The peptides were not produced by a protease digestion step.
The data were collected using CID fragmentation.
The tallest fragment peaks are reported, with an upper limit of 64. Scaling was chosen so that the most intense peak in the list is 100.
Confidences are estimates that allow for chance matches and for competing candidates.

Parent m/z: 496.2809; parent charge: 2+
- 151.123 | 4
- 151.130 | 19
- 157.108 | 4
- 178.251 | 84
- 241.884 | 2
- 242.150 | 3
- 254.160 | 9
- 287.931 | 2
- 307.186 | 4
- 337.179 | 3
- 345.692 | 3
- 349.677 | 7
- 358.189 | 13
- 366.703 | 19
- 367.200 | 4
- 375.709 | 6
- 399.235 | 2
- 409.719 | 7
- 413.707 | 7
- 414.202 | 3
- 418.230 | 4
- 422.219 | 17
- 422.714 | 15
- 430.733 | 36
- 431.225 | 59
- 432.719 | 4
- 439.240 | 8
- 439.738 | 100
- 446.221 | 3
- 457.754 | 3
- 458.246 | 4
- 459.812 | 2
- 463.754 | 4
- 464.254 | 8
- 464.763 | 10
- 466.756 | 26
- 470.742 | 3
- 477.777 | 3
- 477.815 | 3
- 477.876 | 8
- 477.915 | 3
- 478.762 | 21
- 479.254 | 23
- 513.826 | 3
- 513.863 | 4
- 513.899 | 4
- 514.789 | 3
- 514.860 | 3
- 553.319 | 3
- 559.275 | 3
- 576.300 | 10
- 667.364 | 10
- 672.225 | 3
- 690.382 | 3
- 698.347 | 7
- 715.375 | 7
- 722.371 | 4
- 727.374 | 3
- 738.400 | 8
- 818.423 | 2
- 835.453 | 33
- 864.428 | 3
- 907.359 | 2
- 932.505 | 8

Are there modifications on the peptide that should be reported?
No, none to report.

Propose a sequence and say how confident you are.
* RPANHRQL 99%

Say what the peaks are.
242.150	y2-H2O
254.160	b2
307.186	b3-H2O
358.189	b6-NH3^2+
366.703	b6^2+
399.235	y3-NH3
409.719	y7-NH3^2+
418.230	y7^2+
430.733	b7^2+
439.240	b4
553.319	y4
559.275	b5-NH3
576.300	b5
667.364	y5
715.375	b6-NH3
738.400	y6
818.423	y7-NH3
835.453	y7

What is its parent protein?
26S proteasome non-ATPase regulatory subunit 13 (PSMD13, Q9UNM6), residues 284 to 291.

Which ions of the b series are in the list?
b2, b4, b5, b6 and b7.

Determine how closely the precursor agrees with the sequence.
The calculated m/z equals 496.2808; accordingly, the error equals +0.1 ppm.